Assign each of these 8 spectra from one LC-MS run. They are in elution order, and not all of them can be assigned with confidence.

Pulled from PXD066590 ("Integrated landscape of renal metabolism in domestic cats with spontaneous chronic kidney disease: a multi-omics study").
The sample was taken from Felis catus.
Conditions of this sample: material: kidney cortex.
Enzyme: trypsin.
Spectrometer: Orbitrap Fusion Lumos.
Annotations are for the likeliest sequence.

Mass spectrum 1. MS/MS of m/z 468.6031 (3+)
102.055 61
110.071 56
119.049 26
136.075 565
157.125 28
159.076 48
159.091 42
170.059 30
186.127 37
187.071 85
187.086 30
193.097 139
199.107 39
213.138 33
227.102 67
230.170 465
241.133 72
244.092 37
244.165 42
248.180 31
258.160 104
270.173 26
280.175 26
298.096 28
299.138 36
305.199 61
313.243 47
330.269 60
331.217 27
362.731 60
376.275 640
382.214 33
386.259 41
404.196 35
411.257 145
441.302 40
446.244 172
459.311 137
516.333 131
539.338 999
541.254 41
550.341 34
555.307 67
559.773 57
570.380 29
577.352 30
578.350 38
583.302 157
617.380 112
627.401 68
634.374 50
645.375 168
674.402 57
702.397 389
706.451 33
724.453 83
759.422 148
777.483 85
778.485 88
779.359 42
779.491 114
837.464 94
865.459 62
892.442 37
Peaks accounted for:
376.275: y1
539.338: y2
270.173: y2^2
759.422: y4
459.311: b2
516.333: b3
645.375: b4
702.397: b5
865.459: b6
441.302: b2-H2O
330.269: a1
617.380: a4
674.402: a5
837.464: a6
159.076: internal TG
187.071: internal GE
244.092: internal GEG
102.055: imm E
136.075: imm Y
230.170: intact tag
Best match: K[+229.1629]TGEGYYK[+229.1629] [0.80]

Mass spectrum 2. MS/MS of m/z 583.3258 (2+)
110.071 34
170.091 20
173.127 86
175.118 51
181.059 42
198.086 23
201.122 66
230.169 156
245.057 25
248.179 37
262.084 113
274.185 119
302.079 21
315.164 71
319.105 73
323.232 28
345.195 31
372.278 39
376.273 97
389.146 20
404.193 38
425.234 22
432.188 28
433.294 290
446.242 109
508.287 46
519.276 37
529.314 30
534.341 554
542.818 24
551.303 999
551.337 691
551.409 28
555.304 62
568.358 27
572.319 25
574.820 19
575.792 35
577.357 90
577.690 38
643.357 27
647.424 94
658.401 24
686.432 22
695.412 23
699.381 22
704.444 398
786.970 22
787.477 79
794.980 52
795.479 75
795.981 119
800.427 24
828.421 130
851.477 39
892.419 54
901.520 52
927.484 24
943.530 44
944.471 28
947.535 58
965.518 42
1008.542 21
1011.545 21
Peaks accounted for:
376.273: y1
433.294: y2
534.341: y3
647.424: y4
704.444: y5
851.477: y6
965.518: y7
201.122: b2
315.164: b3
686.432: y5-H2O
787.477: y6-CH4SO
901.520: y7-CH4SO
173.127: a2
319.105: internal NM[+15.9949]G
432.188: internal NM[+15.9949]GL
230.169: intact tag
Best match: TVNM[+15.9949]GLTGK[+229.1629] [0.99]

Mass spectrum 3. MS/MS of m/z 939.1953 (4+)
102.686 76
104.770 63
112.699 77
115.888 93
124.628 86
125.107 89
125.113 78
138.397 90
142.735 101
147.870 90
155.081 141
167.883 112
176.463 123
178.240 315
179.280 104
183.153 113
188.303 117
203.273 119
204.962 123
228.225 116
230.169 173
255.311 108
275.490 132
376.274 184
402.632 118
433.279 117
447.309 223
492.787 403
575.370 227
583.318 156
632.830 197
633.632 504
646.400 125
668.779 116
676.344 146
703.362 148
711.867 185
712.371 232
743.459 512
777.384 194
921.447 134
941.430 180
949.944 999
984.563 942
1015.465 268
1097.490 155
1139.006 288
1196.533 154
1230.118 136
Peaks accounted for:
376.274: y1
447.309: y2
575.370: y3
646.400: y4
743.459: y5
984.563: y8
492.787: y8^2
632.830: b10^2
676.344: b11^2
711.867: b12^2
777.384: b13^2
949.944: b16^2
633.632: b16^3
1015.465: b17^2
941.430: b16-NH3^2
1139.006: b19-NH3^2
155.081: internal PG
230.169: intact tag
712.371: b12^2 13C
Best match: [+229.1629]-SRPEAASHQASAMTEDMYTN[+0.9840]GC[+57.0215]AAPGSPAQAK[+229.1629] via the M+2 peak [0.90]

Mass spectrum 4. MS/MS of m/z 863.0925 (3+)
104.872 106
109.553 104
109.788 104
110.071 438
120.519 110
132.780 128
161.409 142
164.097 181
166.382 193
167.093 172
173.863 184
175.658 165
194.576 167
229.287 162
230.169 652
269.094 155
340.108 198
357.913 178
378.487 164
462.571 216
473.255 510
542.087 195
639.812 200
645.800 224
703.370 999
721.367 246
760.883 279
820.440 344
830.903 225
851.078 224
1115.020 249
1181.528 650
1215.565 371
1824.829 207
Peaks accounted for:
703.370: y11^2
760.883: y12^2
1115.020: y18^2
473.255: b2
721.367: b4
820.440: b5
1181.528: b8
110.071: imm H
230.169: intact tag
Best match: [+229.1629]-QDFTVMDDHAGTYGTGERK[+229.1629] via the M+1 peak [0.90]

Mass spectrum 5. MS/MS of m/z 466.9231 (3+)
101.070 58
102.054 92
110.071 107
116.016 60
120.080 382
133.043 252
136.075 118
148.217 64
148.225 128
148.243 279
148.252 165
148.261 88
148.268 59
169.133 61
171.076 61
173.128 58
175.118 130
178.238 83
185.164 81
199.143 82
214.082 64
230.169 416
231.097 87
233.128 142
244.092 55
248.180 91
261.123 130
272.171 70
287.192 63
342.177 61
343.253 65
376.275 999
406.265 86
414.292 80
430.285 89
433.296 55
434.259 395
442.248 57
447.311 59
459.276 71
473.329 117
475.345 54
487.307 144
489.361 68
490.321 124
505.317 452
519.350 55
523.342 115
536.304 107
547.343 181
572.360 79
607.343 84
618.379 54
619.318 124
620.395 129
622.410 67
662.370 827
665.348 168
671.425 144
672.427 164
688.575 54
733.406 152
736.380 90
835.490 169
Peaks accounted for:
376.275: y1
505.317: y2
665.348: y3
736.380: y4
287.192: b1
434.259: b2
547.343: b3
662.370: b4
733.406: b5
487.307: y2-H2O
406.265: a2
519.350: a3
102.054: imm E
120.080: imm F
133.043: imm C(cam)
230.169: intact tag
Best match: [+229.1629]-GFLDAC[+57.0215]EK[+229.1629] via the M+1 peak [0.99]

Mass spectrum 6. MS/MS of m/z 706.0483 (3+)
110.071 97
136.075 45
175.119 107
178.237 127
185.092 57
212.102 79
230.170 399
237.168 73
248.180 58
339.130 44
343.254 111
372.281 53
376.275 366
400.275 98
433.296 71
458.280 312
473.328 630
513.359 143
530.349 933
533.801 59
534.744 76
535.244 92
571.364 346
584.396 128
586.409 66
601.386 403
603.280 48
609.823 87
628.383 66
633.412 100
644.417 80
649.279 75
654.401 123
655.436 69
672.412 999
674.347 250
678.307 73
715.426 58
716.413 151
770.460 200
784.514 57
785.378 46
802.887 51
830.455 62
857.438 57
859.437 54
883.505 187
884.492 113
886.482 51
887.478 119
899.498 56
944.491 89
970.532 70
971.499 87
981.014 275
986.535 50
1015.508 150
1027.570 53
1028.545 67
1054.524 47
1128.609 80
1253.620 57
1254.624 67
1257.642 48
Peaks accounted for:
376.275: y1
473.328: y2
237.168: y2^2
530.349: y3
601.386: y4
716.413: y5
830.455: y6
887.478: y7
343.254: b1
458.280: b2
571.364: b3
672.412: b4
883.505: b6
970.532: b7
1128.609: b9
971.499: y8-NH3
654.401: b4-H2O
644.417: a4
212.102: internal PN
230.170: intact tag
Best match: [+229.1629]-LDITPNSGTTGNN[+0.9840]AGPK[+229.1629] [0.85]; else [+229.1629]-LDITPNSGTTGN[+0.9840]NAGPK[+229.1629] [0.10]

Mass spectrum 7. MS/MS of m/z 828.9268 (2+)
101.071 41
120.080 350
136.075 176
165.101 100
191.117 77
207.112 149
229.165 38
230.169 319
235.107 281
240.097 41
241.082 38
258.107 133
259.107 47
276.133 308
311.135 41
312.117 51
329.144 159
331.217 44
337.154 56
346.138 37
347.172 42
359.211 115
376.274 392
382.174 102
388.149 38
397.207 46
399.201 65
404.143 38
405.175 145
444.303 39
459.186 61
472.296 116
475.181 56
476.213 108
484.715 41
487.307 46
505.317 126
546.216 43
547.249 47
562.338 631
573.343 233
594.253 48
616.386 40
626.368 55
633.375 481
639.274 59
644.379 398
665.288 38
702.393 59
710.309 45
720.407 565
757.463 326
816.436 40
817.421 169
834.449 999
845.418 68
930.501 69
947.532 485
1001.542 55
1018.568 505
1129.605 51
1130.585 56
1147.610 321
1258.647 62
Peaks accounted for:
376.274: y1
505.317: y2
562.338: y3
633.375: y4
720.407: y5
834.449: y6
947.532: y7
1018.568: y8
1147.610: y9
235.107: b2
382.174: b3
639.274: b5
710.309: b6
487.307: y2-H2O
702.393: y5-H2O
816.436: y6-H2O
817.421: y6-NH3
930.501: y7-NH3
1001.542: y8-NH3
1129.605: y9-H2O
1130.585: y9-NH3
1258.647: y10-NH3
207.112: a2
240.097: internal QE-H2O
258.107: internal QE
276.133: internal FQ
311.135: internal QEA-H2O
329.144: internal QEA
347.172: internal AFQ
405.175: internal FQE
476.213: internal AFQE
101.071: imm Q
120.080: imm F
136.075: imm Y
230.169: intact tag
Best match: YAFQEALNSAGEK[+229.1629] [0.99]

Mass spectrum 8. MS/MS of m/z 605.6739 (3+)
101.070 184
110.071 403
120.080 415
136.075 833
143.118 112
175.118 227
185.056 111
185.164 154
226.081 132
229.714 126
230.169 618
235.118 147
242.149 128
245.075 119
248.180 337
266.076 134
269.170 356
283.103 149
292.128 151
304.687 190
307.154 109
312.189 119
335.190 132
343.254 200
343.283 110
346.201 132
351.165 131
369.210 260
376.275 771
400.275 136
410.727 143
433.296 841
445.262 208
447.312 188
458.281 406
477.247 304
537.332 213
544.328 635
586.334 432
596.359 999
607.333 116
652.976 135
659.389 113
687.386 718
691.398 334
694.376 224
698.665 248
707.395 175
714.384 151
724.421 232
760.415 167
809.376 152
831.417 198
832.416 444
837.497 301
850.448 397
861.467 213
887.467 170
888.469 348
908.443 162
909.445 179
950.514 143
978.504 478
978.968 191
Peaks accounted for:
376.275: y1
433.296: y2
596.359: y3
724.421: y4
837.497: y5
343.254: b1
458.281: b2
586.334: b3
687.386: b4
850.448: b5
978.504: b6
707.395: y4-NH3
659.389: a4
950.514: a6
101.070: imm Q
136.075: imm Y
230.169: intact tag
Best match: [+229.1629]-IN[+0.9840]QTYQLQYGK[+229.1629] [0.99]